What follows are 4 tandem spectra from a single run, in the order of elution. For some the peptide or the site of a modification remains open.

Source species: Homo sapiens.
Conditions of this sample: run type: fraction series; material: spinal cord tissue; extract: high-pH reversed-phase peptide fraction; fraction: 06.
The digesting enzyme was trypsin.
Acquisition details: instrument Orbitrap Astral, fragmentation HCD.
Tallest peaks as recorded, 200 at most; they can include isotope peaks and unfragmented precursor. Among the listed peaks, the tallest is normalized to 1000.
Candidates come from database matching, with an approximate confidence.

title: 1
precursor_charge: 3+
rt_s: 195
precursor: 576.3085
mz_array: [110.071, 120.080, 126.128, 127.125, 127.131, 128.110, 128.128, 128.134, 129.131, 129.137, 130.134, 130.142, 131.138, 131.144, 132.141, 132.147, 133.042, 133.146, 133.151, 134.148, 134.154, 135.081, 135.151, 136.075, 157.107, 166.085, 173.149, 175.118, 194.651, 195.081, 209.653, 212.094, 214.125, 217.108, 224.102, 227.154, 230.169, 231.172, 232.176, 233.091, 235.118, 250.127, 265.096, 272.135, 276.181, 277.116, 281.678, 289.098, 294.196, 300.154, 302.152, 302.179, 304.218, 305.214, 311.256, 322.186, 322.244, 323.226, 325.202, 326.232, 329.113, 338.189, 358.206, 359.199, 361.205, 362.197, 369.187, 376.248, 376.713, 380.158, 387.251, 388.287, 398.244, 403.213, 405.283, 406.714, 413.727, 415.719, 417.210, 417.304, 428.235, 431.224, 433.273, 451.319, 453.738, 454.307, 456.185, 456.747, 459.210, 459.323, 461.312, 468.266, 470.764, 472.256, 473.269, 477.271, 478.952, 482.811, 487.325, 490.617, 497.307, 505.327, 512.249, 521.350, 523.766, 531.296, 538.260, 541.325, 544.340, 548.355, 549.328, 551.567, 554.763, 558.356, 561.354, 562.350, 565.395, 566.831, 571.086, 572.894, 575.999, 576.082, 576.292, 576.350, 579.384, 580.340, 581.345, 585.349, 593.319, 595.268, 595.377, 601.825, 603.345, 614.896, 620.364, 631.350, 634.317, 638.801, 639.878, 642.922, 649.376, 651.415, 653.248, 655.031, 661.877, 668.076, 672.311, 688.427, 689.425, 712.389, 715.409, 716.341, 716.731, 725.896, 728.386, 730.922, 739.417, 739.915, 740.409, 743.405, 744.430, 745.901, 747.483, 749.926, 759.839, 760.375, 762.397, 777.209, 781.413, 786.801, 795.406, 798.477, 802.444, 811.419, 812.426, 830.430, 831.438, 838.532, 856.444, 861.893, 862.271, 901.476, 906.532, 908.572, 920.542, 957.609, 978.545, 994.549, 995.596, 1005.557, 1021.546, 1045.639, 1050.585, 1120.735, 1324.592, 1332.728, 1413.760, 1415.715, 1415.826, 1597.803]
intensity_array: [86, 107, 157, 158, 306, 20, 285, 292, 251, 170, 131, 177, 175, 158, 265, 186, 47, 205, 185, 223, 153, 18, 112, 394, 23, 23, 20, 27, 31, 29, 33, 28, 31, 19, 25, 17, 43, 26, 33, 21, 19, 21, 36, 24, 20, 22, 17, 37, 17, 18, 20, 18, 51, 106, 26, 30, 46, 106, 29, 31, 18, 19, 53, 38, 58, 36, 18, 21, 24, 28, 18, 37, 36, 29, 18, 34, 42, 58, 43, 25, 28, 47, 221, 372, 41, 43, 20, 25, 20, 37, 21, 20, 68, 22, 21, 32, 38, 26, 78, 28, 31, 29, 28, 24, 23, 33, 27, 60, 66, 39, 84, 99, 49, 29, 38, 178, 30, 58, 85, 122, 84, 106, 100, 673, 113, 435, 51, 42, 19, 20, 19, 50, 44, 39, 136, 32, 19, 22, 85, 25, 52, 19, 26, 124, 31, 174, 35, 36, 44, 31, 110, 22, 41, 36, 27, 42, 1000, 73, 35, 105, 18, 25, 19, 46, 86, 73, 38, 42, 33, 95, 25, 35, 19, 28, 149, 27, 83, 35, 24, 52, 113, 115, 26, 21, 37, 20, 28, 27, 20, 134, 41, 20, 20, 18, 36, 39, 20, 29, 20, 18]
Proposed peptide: [TMTpro]-QFYSASC[Carbamidomethyl]QK[TMTpro] (confidence 99%)
Share of listed intensity explained: 51%; Bonds covered: 8 of 8; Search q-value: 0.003; Protein's organism: Homo sapiens
Assignments:
y3	739.417
b2	580.340
Imm-Y	136.075
y1	451.319
tag reporter	127.131
tag reporter	128.134
tag reporter	128.128
tag reporter	132.141
tag reporter	129.131
tag reporter	134.148
b1	433.273
tag reporter	133.146
tag reporter	132.147
tag reporter	133.151
y2-17	562.350
tag reporter	130.142
tag reporter	131.138
tag reporter	129.137
tag reporter	127.125
tag reporter	131.144
tag reporter	126.128
tag reporter	134.154
b4-18	812.426
tag reporter	130.134
b5	901.476
y2	579.384
tag reporter	135.151
a3	715.409
Imm-F	120.080
cleaved tag	305.214
b3	743.405
b2 13C	581.345
Imm-C(cam)	133.042
y4(2+)	413.727
int C[Carbamidomethyl]Q	289.098
b4	830.430
a4	802.444
a1	405.283
y2-17(2+)	281.678

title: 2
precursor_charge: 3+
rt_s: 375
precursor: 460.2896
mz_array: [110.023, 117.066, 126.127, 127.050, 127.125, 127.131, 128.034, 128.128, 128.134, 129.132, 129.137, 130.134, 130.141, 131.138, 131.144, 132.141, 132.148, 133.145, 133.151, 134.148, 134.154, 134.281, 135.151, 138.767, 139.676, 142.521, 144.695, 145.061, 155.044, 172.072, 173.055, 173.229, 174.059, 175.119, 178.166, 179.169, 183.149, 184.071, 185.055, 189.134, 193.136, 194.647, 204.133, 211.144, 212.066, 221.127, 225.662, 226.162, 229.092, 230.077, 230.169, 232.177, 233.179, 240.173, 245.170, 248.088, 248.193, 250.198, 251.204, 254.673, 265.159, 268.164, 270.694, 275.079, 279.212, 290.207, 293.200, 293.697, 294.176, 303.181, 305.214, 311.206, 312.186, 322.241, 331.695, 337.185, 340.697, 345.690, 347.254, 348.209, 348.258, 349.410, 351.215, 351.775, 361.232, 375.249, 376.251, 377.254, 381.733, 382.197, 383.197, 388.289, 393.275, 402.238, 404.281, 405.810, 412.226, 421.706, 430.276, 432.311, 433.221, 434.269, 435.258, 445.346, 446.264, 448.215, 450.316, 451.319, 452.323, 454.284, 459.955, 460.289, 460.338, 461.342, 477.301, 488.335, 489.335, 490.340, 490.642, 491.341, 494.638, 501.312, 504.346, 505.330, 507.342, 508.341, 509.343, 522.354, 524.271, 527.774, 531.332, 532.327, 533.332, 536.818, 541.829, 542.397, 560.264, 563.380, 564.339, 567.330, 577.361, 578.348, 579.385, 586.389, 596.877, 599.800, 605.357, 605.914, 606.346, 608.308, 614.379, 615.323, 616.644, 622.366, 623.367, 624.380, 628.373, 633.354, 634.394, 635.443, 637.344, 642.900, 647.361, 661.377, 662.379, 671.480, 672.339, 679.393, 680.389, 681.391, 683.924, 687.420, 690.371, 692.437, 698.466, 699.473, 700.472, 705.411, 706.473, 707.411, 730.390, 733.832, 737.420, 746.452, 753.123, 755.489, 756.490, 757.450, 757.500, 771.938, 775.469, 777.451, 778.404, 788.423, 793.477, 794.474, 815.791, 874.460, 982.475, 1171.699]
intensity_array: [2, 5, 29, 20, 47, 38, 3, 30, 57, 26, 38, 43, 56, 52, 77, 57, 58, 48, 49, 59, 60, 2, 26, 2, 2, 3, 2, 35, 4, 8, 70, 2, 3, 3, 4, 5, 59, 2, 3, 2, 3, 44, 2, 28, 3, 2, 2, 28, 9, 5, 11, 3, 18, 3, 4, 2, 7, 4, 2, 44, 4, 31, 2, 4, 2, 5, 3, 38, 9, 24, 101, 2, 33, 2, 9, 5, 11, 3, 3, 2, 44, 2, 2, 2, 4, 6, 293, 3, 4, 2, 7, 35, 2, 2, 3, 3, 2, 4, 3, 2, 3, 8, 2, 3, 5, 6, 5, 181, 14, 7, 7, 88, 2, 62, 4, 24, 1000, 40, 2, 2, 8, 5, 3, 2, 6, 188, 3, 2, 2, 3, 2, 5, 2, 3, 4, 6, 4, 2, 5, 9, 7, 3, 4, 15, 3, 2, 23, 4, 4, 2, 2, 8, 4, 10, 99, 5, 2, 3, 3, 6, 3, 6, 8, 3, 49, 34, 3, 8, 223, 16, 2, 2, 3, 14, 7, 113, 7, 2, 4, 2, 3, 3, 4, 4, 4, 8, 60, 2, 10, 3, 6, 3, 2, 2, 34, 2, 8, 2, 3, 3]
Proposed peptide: [TMTpro]-ALPLGN[Deamidated]GK[TMTpro] (confidence 99%)
Share of listed intensity explained: 83%; Bonds covered: 7 of 7; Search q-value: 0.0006; Protein's organism: Homo sapiens
Assignments:
b2	489.335
b1	376.251
y4	680.389
y2	508.341
y1	451.319
b4	699.473
cleaved tag	305.214
y3	623.367
prec(3+)	460.289
tag reporter	131.144
int GN[Deamidated]	173.055
tag reporter	134.154
b5	756.490
int LP-28	183.149
tag reporter	134.148
tag reporter	132.148
tag reporter	128.134
tag reporter	132.141
tag reporter	130.141
tag reporter	131.138
y4-18	662.379
tag reporter	133.151
tag reporter	133.145
tag reporter	127.125
y2(2+)	254.673
a1	348.258
tag reporter	130.134
b2 13C	490.340
tag reporter	129.137
tag reporter	127.131
int GN[Deamidated]-28	145.061
a4	671.480
y5	793.477
y3(2+)	312.186
int PLG	268.164
tag reporter	128.128
tag reporter	126.127
int LP	211.144
y1(2+)	226.162
tag reporter	129.132
tag reporter	135.151
y3-18	605.357
y4 13C	681.391
b3	586.389
y1 13C	452.323
y4(2+)	340.697
b5 13C	757.500
prec-18(3+)	454.284
b4 13C	700.472
int GN[Deamidated]G	230.077
y3-17	606.346
b1 13C	377.254
int GN[Deamidated] 13C	174.059
y2 13C	509.343
y5 13C	794.474
b2 13C2	491.341

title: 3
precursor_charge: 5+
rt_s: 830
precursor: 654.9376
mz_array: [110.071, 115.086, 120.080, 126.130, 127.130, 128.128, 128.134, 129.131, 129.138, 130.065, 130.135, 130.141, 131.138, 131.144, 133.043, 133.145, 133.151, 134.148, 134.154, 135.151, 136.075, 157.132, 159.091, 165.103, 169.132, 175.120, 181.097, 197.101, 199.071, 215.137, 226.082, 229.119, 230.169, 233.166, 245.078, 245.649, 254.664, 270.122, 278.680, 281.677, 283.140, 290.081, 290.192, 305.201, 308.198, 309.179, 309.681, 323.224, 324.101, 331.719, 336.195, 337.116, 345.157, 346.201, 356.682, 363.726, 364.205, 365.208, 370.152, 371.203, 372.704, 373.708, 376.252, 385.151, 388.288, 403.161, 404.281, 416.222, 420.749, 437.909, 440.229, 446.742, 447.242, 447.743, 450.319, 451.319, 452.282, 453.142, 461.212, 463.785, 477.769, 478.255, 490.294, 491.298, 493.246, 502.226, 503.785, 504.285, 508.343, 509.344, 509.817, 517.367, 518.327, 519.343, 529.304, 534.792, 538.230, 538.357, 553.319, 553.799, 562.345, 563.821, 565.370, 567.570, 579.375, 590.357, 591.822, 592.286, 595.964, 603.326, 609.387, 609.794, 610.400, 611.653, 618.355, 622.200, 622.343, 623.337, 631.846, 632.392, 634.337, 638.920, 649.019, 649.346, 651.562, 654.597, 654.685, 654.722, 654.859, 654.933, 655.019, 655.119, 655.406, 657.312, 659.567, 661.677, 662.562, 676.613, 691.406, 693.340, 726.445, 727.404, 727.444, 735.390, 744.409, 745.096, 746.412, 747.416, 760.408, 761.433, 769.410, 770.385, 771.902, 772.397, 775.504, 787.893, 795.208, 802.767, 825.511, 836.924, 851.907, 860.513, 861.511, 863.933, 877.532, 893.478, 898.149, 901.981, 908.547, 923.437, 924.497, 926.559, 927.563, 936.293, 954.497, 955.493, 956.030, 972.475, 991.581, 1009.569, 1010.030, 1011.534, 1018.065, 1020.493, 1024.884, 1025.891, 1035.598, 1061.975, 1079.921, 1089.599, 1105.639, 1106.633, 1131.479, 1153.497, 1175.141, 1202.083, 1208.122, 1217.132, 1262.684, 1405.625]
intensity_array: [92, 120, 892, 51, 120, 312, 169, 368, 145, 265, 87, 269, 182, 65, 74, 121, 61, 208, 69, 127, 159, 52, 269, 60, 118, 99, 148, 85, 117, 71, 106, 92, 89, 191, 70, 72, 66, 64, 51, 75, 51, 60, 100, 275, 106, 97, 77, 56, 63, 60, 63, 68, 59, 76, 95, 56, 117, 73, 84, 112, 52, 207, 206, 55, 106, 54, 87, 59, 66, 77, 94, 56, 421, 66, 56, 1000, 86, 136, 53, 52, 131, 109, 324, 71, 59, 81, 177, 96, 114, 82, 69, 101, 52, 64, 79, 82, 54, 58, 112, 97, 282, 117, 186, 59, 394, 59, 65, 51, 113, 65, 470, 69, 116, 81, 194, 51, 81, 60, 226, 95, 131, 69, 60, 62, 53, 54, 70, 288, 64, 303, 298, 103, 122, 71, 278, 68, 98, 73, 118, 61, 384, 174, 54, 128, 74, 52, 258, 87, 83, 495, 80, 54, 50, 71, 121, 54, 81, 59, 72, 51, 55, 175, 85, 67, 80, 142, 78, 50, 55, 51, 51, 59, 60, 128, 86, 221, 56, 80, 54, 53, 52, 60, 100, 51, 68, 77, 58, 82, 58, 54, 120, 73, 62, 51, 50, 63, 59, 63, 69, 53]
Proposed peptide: [TMTpro]-ANQQFLVYC[Carbamidomethyl]EIDGSGNGWTVFQK[TMTpro] selected as M+1 (confidence 90%)
Share of listed intensity explained: 35%; Bonds covered: 11 of 22; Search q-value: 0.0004; Protein's organism: Homo sapiens
Assignments:
y1	451.319
Imm-F	120.080
y2	579.375
y3	726.445
tag reporter	129.131
b2	490.294
tag reporter	128.128
y2-17	562.345
Imm-W	159.091
tag reporter	130.141
b4	746.412
tag reporter	134.148
b1	376.252
b3	618.355
tag reporter	131.138
tag reporter	128.134
Imm-Y	136.075
tag reporter	129.138
b5	893.478
int YC[Carbamidomethyl]E	453.142
tag reporter	135.151
tag reporter	133.145
b7	1105.639
tag reporter	127.130
y2(2+)	290.192
tag reporter	130.135
b4 13C	747.416
y2-17(2+)	281.677
Imm-C(cam)	133.043
b7 13C	1106.633
y4	825.511
b2 13C	491.298
tag reporter	134.154
tag reporter	131.144
tag reporter	133.151
y5 13C	927.563
int GWT	345.157
y5	926.559
a3	590.357
y3(2+)	363.726
y5-18	908.547
int C[Carbamidomethyl]EI-18	385.151
int C[Carbamidomethyl]EI	403.161
y3 13C	727.444
y5(2+)	463.785
tag reporter	126.130

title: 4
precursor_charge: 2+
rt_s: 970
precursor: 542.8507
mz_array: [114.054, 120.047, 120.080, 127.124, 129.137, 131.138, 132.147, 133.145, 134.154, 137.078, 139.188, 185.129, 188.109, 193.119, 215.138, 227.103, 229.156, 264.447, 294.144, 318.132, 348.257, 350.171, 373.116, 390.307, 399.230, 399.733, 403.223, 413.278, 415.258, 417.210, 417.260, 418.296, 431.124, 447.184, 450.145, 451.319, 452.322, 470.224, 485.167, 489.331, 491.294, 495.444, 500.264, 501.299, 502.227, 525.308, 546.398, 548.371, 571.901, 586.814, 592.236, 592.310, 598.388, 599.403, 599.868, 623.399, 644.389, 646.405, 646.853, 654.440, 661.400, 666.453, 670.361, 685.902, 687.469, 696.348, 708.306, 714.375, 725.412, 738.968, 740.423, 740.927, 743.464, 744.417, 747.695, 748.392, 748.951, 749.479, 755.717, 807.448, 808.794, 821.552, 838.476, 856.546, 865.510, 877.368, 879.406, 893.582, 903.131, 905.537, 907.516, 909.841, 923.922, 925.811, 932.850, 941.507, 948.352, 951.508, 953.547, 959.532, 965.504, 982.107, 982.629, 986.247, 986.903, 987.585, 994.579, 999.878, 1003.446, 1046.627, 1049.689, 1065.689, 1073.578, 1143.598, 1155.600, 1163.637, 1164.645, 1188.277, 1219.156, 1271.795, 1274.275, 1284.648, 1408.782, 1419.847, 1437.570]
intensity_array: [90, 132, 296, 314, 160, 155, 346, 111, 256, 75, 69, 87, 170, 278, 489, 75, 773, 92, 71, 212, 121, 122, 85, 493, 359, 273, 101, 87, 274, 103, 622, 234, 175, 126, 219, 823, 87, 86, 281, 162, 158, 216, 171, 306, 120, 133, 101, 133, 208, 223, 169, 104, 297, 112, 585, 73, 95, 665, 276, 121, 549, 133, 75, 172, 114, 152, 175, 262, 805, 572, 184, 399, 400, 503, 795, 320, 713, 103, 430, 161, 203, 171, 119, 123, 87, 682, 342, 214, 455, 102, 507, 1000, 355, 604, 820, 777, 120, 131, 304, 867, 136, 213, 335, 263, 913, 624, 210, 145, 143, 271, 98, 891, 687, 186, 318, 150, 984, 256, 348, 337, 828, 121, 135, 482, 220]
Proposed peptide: unknown